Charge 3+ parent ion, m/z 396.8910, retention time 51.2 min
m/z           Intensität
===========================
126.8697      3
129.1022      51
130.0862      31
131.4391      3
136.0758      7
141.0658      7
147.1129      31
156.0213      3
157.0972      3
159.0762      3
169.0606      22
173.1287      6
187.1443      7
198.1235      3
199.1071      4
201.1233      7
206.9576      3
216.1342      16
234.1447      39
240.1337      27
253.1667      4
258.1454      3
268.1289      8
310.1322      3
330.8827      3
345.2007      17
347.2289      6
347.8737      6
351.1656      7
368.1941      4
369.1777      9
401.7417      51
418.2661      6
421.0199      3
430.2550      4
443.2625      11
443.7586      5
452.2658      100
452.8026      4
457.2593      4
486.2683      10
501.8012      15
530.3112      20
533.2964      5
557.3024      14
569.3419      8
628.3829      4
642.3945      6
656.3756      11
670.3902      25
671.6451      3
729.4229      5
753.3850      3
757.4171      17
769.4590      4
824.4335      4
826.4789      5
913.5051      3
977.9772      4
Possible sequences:
- EGVTLRDALSK, probability 0.99
Modified residues: none
Formula: C50H89N15O18
Precursor mass error: +0.1 ppm
Intensity explained: 69%
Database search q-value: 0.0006
Protein match: non-specific serine/threonine protein kinase (LOC113493668, A0A7E5VGT0)
Position in protein: 147-157
Order taken from the database: none
Matched peaks:
y1-H2O	129.1022
y1-NH3	130.0862
y1	147.1129
internal-GV	157.0972
a2	159.0762
b2-H2O	169.0606
y4-NH3^2	201.1233
y2-H2O	216.1342
y2	234.1447
a3	258.1454
b3-H2O	268.1289
y6^2	345.2007
y3	347.2289
b4-H2O	369.1777
y7^2	401.7417
y4	418.2661
y8-H2O^2	443.2625
y8^2	452.2658
internal-TLRD	486.2683
y9^2	501.8012
y10^2	530.3112
y5	533.2964
b6	656.3756
b7-H2O	753.3850
b8-H2O	824.4335

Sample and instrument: The sample was prepared from Trichoplusia ni. Sample details: strain: High Five cells; material: purified recombinant human UBR4/KCMF1/CALM1 complex with copurified insect proteins; extract: HisTrap affinity and size-exclusion purification. Proteolysis was carried out with trypsin. MS/MS on Orbitrap Exploris 480, fragmentation by HCD.